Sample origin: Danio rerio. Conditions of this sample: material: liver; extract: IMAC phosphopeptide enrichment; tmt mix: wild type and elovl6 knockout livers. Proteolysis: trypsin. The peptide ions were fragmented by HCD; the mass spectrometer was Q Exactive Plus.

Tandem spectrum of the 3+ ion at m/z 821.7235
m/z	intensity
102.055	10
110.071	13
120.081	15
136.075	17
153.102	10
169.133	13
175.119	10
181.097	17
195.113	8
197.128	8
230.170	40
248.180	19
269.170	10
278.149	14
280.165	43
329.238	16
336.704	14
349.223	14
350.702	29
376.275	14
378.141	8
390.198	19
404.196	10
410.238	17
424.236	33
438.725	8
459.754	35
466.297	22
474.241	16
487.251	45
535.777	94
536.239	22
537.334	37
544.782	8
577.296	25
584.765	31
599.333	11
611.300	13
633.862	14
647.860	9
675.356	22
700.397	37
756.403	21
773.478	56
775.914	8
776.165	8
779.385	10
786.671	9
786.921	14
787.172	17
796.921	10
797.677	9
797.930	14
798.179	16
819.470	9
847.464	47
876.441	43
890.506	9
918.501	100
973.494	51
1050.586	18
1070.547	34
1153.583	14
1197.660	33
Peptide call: [+229.1629]-VHAYFAPVT[+79.9663]PPPS[+79.9663]VHGGGQR
Confidence: 99%
Modified residues: a TMT 6/10/11-plex tag on the N-terminus, phosphorylation on T9 and phosphorylation on S13; Chemical formula: C103[13C]4H162N29[15N]O33P2; Precursor error: -0.6 ppm; Bond coverage: 11 of 19; From protein: F-box/LRR-repeat protein 2 (fbxl2, Q6PBJ7); Protein positions: 405-424; Taxon: Danio rerio; Observed mass: 2462.149 Da; Stretches of unproven order: P7-T9, P11-V14, G16-Q19
Fragment matches: 918.50 [b6]; 535.78 [y11-98^2]; 973.49 [y10-98]; 847.46 [b5]; 487.25 [y10-98^2]; 876.44 [y9-98]; 230.17 [tag ion]; 700.40 [b4]; 537.33 [b3]; 459.75 [b6^2]; 1070.55 [y11-98]; 424.24 [b5^2]; 1197.66 [b9-98]; 584.77 [y11^2]; 350.70 [b4^2]; 536.24 [y10^2]; 466.30 [b2]; 390.20 [y8-98^2]; 136.08 [Imm-Y]; 329.24 [b1]; 474.24 [y5]; 120.08 [Imm-F]; 169.13 [int. PV-28]; 110.07 [Imm-H]; 611.30 [y6]; 599.33 [b9-98^2]; 779.39 [y8-98]; 269.17 [b3^2]; 175.12 [y1]; 647.86 [b10-98^2]; 819.47 [a5]; 890.51 [a6]; 197.13 [int. PV]; 438.73 [y9-98^2]; 378.14 [int. PVT[+79.9663]]; 195.11 [int. PP]